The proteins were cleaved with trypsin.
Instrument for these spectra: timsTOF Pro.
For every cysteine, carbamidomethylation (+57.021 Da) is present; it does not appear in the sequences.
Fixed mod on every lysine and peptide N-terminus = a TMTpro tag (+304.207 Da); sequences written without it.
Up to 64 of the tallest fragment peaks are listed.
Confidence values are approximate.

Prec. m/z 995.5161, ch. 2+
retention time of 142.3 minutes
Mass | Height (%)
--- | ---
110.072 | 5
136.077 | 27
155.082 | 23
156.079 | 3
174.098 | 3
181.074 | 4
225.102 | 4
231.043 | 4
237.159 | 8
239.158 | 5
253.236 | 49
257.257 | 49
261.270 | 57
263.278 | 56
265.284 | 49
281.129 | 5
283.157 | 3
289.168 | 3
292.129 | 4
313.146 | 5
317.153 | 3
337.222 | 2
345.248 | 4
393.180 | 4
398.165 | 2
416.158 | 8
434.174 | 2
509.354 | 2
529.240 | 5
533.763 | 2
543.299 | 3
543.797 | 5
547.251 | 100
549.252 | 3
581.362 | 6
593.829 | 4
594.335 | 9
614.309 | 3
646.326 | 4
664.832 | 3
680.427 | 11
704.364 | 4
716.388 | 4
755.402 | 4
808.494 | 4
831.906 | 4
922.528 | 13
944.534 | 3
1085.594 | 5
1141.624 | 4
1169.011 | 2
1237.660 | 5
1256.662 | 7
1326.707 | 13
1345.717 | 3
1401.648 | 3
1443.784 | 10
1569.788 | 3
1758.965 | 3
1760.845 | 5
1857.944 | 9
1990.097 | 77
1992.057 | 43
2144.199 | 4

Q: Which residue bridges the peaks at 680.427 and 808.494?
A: Spacing 128.067 -> glutamine (Q), residue mass 128.059.

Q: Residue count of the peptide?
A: Number of residues: 15.

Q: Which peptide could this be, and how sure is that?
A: LYVQNYTSAVPGTCL
Certainty: 0.99

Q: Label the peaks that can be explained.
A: y5 547.251; immonium Y 136.077; b9-H2O 1326.707; b5 922.528; b3 680.427; b10 1443.784; int PGTC 416.158; b8-NH3 1256.662; b2 581.362; y5-H2O 529.240; b6 1085.594; b4 808.494; y6 646.326; y3 393.180; y2 292.129

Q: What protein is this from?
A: Sorting nexin-27 (Snx27, A0A2Z6LI68), residues 339 to 353 (shared; other genes: 1).

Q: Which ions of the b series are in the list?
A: b2, b3, b4, b5, b6 and b10.

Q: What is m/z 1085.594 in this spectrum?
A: The peak at m/z 1085.594 is b6: the first 6 residues (LYVQNY), charge 1+.